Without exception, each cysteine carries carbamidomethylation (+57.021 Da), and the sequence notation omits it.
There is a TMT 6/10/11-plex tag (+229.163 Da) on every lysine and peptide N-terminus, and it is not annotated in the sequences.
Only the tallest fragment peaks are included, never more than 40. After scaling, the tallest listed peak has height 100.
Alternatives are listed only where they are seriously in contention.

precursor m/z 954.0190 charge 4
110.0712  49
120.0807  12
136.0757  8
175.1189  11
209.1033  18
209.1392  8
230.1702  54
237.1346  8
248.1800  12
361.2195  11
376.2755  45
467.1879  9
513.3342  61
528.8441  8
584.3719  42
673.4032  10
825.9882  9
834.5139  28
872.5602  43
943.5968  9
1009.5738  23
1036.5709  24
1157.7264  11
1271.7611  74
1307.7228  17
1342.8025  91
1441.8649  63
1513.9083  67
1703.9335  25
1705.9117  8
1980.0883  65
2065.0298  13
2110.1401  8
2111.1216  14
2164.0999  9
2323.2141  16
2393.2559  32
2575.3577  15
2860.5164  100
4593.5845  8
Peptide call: KVADALTNAVAHVDDMPN(deam)ALSALSDLHAHK
Estimated confidence: favoured
Measured neutral mass: 3812.047 Da
Assignments:
110.0712  49 "imm H"
120.0807  12 "none"
136.0757  8 "none"
175.1189  11 "none"
209.1033  18 "internal AH"
209.1392  8 "internal HV-CO"
230.1702  54 "intact tag"
237.1346  8 "internal HV"
248.1800  12 "none"
361.2195  11 "y4 2+"
376.2755  45 "y1"
467.1879  9 "internal HVDD"
513.3342  61 "y2"
528.8441  8 "b6 2+"
584.3719  42 "y3"
673.4032  10 "none"
825.9882  9 "none"
834.5139  28 "y5"
872.5602  43 "b4"
943.5968  9 "b5"
1009.5738  23 "none"
1036.5709  24 "y7"
1157.7264  11 "b7"
1271.7611  74 "b8"
1307.7228  17 "y10"
1342.8025  91 "b9"
1441.8649  63 "b10"
1513.9083  67 "none"
1703.9335  25 "y14"
1705.9117  8 "none"
1980.0883  65 "none"
2065.0298  13 "y17"
2110.1401  8 "b16"
2111.1216  14 "none"
2164.0999  9 "y18"
2323.2141  16 "none"
2393.2559  32 "b19"
2575.3577  15 "b21-H2O"
2860.5164  100 "none"
4593.5845  8 "none"

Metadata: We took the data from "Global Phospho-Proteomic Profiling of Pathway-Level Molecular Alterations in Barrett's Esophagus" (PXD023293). The sample originates from Homo sapiens. Recorded for this sample: material: esophageal biopsy; multiplexed: Barrett's esophagus, paired adjacent normal and non-Barrett's control biopsies. Proteins were digested with trypsin. The mass spectrometer was Q Exactive HF-X. Charge deconvolution was applied to those fragments whose charge was readable.